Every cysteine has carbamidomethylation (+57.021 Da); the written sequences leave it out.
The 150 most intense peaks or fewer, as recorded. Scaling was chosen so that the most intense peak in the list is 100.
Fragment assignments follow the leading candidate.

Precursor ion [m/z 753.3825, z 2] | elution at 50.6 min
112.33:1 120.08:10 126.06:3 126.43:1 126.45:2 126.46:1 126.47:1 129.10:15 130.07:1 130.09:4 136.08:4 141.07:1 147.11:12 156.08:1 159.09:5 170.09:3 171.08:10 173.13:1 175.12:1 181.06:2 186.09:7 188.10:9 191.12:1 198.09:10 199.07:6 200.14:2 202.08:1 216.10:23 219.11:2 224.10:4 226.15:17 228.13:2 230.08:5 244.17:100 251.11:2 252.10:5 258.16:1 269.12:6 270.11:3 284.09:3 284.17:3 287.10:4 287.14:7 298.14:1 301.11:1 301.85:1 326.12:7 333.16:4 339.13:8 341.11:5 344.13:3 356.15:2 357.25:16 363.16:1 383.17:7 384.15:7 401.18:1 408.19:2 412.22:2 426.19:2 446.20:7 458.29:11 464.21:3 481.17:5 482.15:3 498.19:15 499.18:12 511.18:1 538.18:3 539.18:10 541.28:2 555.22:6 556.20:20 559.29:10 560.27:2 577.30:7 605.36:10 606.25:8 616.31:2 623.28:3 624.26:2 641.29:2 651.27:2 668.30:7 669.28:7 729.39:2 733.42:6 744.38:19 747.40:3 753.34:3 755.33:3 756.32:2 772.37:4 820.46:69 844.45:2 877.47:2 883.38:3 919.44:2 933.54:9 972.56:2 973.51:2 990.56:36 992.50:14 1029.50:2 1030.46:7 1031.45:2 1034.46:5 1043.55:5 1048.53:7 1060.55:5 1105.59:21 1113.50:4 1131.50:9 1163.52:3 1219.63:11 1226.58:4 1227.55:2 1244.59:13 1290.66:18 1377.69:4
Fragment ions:
y(1)	147.11
y(2)	244.17
y(3)	357.25
y(4)	458.29
y(5)	605.36
y(6)	733.42
y(7)	820.46
y(8)	933.54
y(9)	990.56
y(10)	1105.59
y(11)	1219.63
y(12)	1290.66
y(13)	1377.69
b(2)	216.10
b(3)	287.14
b(4)	401.18
y(1)-H2O	129.10
y(1)-NH3	130.09
y(2)-H2O	226.15
y(9)-H2O	972.56
b(2)-H2O	198.09
b(2)-NH3	199.07
b(3)-H2O	269.12
b(3)-NH3	270.11
b(4)-H2O	383.17
b(4)-NH3	384.15
b(5)-H2O	498.19
b(5)-NH3	499.18
b(6)-H2O	555.22
b(6)-NH3	556.20
b(7)-H2O	668.30
b(7)-NH3	669.28
b(8)-H2O	755.33
b(9)-H2O	883.38
b(10)-H2O	1030.46
b(10)-NH3	1031.45
b(11)-H2O	1131.50
b(12)-H2O	1244.59
a(2)	188.10
parent-H2O(2+)	744.38
internal AN	186.09
internal NN[Deamidated]-CO	202.08
internal NN[Deamidated]	230.08
internal NN[Deamidated]G	287.10
internal ANN[Deamidated]	301.11
internal SQF	363.16
internal SQFT	464.21
Imm-F	120.08
Peptide: QSANN[Deamidated]GISQFTLPK (near certain, 99%)
Modified residues: deamidation on N5; Molecular formula: C65H104N18O23; Error: -1.1 ppm; Share of listed intensity explained: 71%; Protein: Peptide N-acetyl-beta-D-glucosaminyl asparaginase amidase A N-terminal domain-containing protein (SMACR_08359, A0A8S8ZKQ0); Position in protein: 333-346; Organism: Sordaria macrospora; Observed mass: 1504.750 Da; Order not fixed by the main ion series: none

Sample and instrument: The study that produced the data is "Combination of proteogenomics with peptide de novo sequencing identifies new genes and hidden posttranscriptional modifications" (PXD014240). Species sampled: Sordaria macrospora. Experimental condition: strain: R19027 (wild type); genotype: wild type; genome: PRJNA391581; material: mycelium; time: 7 days; medium: BMM liquid medium; method: trypsin digestion, pH 8. Peptides were produced with trypsin as the protease.